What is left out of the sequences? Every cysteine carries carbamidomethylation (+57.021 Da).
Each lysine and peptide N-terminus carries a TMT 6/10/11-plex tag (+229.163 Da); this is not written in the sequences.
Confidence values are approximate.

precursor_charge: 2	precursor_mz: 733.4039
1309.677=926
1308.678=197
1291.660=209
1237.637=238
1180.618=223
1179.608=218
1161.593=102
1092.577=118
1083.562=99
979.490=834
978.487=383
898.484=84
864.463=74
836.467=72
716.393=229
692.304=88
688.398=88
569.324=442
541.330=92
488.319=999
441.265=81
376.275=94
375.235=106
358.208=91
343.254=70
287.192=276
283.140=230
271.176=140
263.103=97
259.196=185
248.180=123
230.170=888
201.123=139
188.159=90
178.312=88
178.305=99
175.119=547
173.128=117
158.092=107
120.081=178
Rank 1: GPGQFFDLSIR (99%)
Formula: C65[13C]4H105N16[15N]O18 | Precursor mass error: +0.3 ppm | Explained intensity: 63% | Precursor neutral mass: 1464.793 Da | Cleavage: one end was not made by the enzyme
Assignments:
ion	m/z
y(4)	488.319
tag ion	230.170
y(1)	175.119
b(4)	569.324
b(7)	978.487
b(1)	287.192
internal PGQ	283.140
b(5)	716.393
y(10) isotope	1180.618
y(10)	1179.608
a(1)	259.196
F immonium	120.081
y(2)-17	271.176
internal LS	201.123
internal LS-28	173.128
y(1)-17	158.092
y(3)	375.235
internal FD	263.103
a(4)	541.330
y(3)-17	358.208
a(5)	688.398
internal PGQFFD	692.304
b(3)	441.265

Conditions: Origin (species): Mus musculus. Sample conditions: material: jejunal tissue. Digestion protease: trypsin. MS2 spectra: HCD, acquired on Orbitrap Fusion Lumos.